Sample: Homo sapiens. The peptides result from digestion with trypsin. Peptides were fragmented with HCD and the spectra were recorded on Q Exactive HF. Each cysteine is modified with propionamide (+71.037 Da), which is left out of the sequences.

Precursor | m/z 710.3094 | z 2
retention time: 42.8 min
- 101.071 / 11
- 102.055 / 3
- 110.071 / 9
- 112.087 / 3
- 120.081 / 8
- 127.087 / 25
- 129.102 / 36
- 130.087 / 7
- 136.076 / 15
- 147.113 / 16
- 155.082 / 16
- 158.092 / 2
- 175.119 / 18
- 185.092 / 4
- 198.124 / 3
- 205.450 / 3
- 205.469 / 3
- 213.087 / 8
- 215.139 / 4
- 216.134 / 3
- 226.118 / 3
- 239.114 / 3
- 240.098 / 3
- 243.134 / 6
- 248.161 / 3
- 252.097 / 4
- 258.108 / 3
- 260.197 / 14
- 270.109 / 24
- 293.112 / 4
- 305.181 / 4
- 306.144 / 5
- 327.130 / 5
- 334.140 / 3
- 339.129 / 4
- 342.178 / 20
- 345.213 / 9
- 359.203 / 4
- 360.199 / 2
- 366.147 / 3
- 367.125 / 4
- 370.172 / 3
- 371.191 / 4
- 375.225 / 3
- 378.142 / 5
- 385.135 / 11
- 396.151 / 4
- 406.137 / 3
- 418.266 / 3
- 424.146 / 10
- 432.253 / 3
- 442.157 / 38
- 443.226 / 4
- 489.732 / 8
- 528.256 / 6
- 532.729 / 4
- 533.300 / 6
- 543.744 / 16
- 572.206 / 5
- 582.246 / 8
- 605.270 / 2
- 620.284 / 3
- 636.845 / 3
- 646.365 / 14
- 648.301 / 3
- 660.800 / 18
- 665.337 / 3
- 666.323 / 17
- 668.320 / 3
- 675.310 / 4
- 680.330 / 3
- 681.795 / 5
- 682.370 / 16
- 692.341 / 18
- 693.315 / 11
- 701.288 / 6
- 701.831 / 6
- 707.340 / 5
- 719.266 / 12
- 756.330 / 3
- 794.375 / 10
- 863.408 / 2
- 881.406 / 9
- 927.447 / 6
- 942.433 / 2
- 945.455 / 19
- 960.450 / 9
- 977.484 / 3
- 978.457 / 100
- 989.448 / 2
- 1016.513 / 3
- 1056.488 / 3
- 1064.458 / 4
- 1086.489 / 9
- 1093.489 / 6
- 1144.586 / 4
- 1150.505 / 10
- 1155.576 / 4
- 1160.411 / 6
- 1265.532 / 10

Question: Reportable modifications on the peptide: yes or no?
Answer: No, none to report.

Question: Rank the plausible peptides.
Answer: GPDGDPSSCGTDLK (confidence 0.99)

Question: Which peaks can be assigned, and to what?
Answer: [(147.113, "y1 +K"), (260.197, "y2 +L"), (375.225, "y3 +D"), (707.340, "y6 +CGT"), (794.375, "y7 +S"), (881.406, "y8 +S"), (978.457, "y9 +P"), (489.732, "y9²⁺"), (1093.489, "y10 +D"), (1150.505, "y11 +G"), (1265.532, "y12 +D"), (681.795, "y13²⁺ +P"), (155.082, "b2 +GP"), (270.109, "b3 +D"), (327.130, "b4 +G"), (442.157, "b5 +D"), (1160.411, "b12"), (129.102, "y1-H2O"), (130.087, "y1-NH3"), (960.450, "y9-H2O"), (252.097, "b3-H2O"), (424.146, "b5-H2O"), (127.087, "a2"), (185.092, "internal PS"), (213.087, "internal PD"), (385.135, "internal PDGD"), (406.137, "internal SSCG")]

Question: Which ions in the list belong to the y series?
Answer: y1, y2, y3, y6, y7, y8, y9, y10, y11, y12 and y13.

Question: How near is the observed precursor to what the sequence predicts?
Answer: Taking 710.3065 as the calculated m/z, the error equals +4.1 ppm.